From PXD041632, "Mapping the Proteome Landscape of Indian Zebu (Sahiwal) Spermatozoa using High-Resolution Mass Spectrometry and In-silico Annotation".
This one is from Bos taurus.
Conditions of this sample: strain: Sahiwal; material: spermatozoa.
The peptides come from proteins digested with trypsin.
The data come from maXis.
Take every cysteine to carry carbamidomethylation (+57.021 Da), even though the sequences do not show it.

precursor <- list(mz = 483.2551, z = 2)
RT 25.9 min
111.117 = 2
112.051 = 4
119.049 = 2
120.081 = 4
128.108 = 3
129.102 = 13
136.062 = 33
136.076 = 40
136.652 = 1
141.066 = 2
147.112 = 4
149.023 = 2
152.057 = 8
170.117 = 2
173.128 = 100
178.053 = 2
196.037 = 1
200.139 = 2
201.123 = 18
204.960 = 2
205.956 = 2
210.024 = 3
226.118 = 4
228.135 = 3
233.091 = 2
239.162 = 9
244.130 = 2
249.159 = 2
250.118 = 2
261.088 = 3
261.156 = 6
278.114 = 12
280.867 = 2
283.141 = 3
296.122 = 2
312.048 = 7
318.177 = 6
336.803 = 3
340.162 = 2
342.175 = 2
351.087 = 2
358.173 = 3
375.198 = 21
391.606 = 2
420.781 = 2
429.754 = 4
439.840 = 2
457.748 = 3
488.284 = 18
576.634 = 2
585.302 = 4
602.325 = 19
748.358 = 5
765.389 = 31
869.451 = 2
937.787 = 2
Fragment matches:
- 129.102: y1-H2O
- 136.076: immonium Y
- 147.112: y1
- 173.128: a2
- 200.139: NL-CO internal
- 201.123: b2
- 228.135: NL internal
- 244.130: y2-NH3
- 250.118: YN-CO internal
- 261.156: y2
- 278.114: YN internal
- 318.177: y3
- 342.175: NLGG internal
- 358.173: y4-NH3
- 375.198: y4
- 488.284: y5
- 585.302: y6-NH3
- 602.325: y6
- 748.358: y7-NH3
- 765.389: y7
Candidates: {"SLYNLGGNK": "99%"}
Monoisotopic mass: 964.4978 Da | Precursor mass error: -2.2 ppm